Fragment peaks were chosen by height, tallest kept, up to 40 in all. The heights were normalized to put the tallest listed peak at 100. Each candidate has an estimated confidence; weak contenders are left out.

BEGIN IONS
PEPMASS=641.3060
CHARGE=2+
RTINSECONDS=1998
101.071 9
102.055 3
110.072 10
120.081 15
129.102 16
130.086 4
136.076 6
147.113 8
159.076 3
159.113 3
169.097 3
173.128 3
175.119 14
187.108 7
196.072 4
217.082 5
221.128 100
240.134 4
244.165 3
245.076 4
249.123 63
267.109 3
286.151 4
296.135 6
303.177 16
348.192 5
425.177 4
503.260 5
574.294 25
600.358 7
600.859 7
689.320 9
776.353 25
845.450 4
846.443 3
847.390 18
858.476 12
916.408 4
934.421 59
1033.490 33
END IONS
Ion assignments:
imm Q 101.071
imm E 102.055
imm F 120.081
int. SA 159.076
int. VS-CO 159.113
int. VS-H2O 169.097
y1 175.119
int. VS 187.108
a2 221.128
b2 249.123
y2-NH3 286.151
y2 303.177
b3 348.192
y4 503.260
y5 574.294
y6 689.320
y7 776.353
y8 847.390
y9-H2O 916.408
y9 934.421
y10 1033.490
Best match: TFVSASDAAEQR (secure)
Molecular formula: C53H84N16O21 | Mass error: -1.8 ppm | Bonds covered: 9 of 11 | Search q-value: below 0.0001 | Source protein: LD33178p (CG12258, Q9VF83) | Protein positions: 113-124 | Taxon: Drosophila melanogaster | Observed mass: 1280.597 Da

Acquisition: Derived from Drosophila melanogaster. Proteolysis was carried out with trypsin. Data were collected with HCD fragmentation on Q Exactive.